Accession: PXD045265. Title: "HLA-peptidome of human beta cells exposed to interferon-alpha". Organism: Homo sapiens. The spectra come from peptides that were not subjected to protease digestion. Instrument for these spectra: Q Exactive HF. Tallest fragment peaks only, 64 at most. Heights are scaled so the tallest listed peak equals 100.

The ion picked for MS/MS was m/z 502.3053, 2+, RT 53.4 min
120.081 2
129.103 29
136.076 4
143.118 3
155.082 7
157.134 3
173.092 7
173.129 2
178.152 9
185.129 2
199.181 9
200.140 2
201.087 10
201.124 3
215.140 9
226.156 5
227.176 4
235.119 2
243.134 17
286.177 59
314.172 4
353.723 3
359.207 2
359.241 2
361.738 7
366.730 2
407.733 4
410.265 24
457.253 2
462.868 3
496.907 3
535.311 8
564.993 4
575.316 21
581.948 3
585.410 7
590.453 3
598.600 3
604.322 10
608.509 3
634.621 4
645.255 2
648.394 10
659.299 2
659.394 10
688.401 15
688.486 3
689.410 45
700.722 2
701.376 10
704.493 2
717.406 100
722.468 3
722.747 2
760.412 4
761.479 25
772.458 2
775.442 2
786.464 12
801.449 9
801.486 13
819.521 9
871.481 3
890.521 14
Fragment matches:
535.311 y(5)
648.394 y(6)
761.479 y(7)
890.521 y(8)
243.134 b(2)
129.103 y(1)-H2O
215.140 a(2)
Candidate: IEIITSSIK [0.55]; or IEILSSTIK [0.35]
The fragments do not clearly separate these candidates.